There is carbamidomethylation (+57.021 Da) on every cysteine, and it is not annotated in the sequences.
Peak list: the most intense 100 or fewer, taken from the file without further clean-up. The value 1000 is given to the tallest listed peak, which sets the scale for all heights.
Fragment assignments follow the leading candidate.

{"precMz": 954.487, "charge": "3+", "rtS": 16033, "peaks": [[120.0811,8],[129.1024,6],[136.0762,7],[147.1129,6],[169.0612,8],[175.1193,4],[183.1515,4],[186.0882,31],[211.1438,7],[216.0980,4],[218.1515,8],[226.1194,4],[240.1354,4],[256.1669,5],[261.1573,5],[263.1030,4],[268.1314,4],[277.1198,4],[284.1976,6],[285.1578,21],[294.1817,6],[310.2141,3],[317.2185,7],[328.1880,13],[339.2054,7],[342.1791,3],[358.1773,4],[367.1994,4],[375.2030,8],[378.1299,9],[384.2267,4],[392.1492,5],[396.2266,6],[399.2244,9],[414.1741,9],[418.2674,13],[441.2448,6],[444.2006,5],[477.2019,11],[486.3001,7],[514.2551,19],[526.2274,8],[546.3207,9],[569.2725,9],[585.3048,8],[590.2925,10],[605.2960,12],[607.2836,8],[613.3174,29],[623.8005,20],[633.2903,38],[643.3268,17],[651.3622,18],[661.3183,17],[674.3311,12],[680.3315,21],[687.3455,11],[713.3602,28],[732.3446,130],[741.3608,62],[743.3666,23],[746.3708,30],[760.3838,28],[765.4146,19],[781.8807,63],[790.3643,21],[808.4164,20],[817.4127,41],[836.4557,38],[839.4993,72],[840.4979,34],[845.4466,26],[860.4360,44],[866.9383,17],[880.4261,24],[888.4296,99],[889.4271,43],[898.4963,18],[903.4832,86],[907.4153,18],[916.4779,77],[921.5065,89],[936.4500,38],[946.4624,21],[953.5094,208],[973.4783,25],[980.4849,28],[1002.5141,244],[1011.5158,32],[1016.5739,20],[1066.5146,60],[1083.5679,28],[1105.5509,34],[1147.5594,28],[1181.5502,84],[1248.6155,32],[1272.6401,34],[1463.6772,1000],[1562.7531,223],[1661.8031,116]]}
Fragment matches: 1463.68 y13+, 1562.75 y14+, 732.34 y13++, 1661.80 y15+, 1181.55 y10+, 781.88 y14++, 1066.51 y9+, 836.46 y7+, 186.09 b2+, 285.16 b3+, 866.94 y16++, 328.19 int DVL, 477.20 int VFDD, 399.22 int DVLA, 378.13 int FDD, 120.08 immonium F, 218.15 y2+, 169.06 b2-NH3+, 317.22 y3+, 284.20 int VLA, 441.24 b5+, 147.11 y1+, 129.10 y1-H2O+, 256.17 int VVG, 367.20 b4-NH3+, 268.13 b3-NH3+, 384.23 b4+, 263.10 int FD
Best hit: GQVVGVFDDVLAVVPGQDDDSFREVAK 90%
Molecular formula: C126H197N33O43; Source protein: Uncharacterized protein (BN1205_080810, A0A125YTG1); Residues: 419-445; Protein's organism: Toxoplasma gondii; Neutral mass: 2860.439 Da; Order not fixed by the main ion series: G1-Q2, V6-L11, P15-Q17, S21-E24

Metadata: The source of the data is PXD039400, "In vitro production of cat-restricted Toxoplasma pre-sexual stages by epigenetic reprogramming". Species listed for the study: Homo sapiens and Toxoplasma gondii RH. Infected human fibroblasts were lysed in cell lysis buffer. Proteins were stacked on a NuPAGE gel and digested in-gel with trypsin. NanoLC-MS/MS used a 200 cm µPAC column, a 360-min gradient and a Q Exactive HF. Recorded for this sample: strain: RH AP2XII-1 mAID / AP2XI-2 mAID; material: infected human foreskin fibroblast cells; genotype: AP2XII-1 and AP2XI-2 conditional double knockdown (auxin-inducible degron); treatment: indole-3-acetic acid (AP2 depletion); time: 48 h; medium: DMEM with 10% fetal bovine serum. Digestion was done with trypsin. Acquired on Q Exactive HF.